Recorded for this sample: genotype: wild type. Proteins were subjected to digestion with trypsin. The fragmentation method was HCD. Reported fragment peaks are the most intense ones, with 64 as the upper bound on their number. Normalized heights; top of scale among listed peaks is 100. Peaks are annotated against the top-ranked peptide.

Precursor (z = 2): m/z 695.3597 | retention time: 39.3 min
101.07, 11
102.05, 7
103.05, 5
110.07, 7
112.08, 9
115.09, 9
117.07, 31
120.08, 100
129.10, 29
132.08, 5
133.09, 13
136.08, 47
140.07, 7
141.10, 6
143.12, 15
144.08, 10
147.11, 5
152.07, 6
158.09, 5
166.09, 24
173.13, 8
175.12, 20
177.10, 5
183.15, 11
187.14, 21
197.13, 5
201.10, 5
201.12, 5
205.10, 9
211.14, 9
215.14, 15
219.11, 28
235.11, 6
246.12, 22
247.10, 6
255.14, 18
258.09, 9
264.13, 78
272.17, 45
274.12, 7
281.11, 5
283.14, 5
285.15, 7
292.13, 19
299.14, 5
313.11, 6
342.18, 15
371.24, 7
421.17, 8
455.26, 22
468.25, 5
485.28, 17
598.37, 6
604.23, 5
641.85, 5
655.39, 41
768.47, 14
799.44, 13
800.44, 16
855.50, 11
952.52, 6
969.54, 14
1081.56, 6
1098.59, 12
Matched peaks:
m/z 175.12: y1 +R
m/z 272.17: y2 +P
m/z 371.24: y3 +V
m/z 485.28: y4 +N
m/z 598.37: y5 +I
m/z 655.39: y6 +G
m/z 768.47: y7 +L
m/z 855.50: y8 +S
m/z 969.54: y9 +N
m/z 1098.59: y10 +E
m/z 292.13: b2 +[Carbamidomethyl]-SF
m/z 421.17: b3 +E
m/z 158.09: y1-17
m/z 255.14: y2-17
m/z 468.25: y4-17
m/z 952.52: y9-17
m/z 1081.56: y10-17
m/z 274.12: b2-18
m/z 604.23: b5-18
m/z 117.07: a1
m/z 264.13: a2
m/z 173.13: int SL-28
m/z 197.13: int VP
m/z 201.12: int SL
m/z 285.15: int GIN
m/z 102.05: imm. E
m/z 120.08: imm. F
Likeliest peptide: [Carbamidomethyl]-SFENSLGINVPR
Probability: 0.70
Measured neutral mass: 1388.705 Da